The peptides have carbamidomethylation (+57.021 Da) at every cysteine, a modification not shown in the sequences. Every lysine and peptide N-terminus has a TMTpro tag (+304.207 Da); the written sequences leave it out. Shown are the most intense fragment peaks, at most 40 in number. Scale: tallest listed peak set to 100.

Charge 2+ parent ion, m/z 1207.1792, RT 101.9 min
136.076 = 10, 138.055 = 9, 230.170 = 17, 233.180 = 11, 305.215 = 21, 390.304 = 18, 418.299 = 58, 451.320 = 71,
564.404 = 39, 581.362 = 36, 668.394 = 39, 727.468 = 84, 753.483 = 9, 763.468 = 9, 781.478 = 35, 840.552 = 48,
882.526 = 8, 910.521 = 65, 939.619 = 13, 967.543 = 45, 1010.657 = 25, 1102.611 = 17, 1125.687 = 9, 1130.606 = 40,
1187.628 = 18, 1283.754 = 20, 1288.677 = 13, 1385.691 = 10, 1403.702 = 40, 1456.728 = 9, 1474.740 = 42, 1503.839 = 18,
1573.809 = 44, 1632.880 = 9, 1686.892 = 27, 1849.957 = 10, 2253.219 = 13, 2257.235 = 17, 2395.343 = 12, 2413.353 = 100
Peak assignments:
2413.353  precursor
727.468  y3
451.320  y1
910.521  b5
418.299  b1
840.552  y4
967.543  b6
1573.809  b12
1474.740  b11
1130.606  b7
1403.702  b10
564.404  y2
668.394  b3
581.362  b2
781.478  b4
1686.892  b13
1010.657  y6
305.215  whole tag
1283.754  y9
390.304  a1
1503.839  y11
1187.628  b8
1102.611  a7
939.619  y5
1288.677  b9
1849.957  b14
136.076  immonium Y
1385.691  b10-H2O
763.468  b4-H2O
753.483  a4
1456.728  b11-H2O
1632.880  y12
1125.687  y7
882.526  a5
Proposed peptide: LYSLEGYGTDAVIYIK (prob. 99%)
Molecular formula: C101[13C]14H179N19[15N]4O32 | Monoisotopic mass: 2412.3438 Da | Precursor mass error: +0.0 ppm | Share of listed intensity explained: 93% | Bonds covered: 15 of 15 | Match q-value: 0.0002 | Protein match: [Pyruvate dehydrogenase (acetyl-transferring)] kinase isozyme 1, mitochondrial (Pdk1, Q63065) | Neutral mass: 2412.344 Da

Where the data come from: The sample under study is from Rattus norvegicus. Experimental condition: material: hippocampus; time: young adult (8 weeks old at start); tmt mix: ethanol gavage and water gavage rats; fraction: 9. The peptides result from digestion with trypsin. MS used: Q Exactive HF.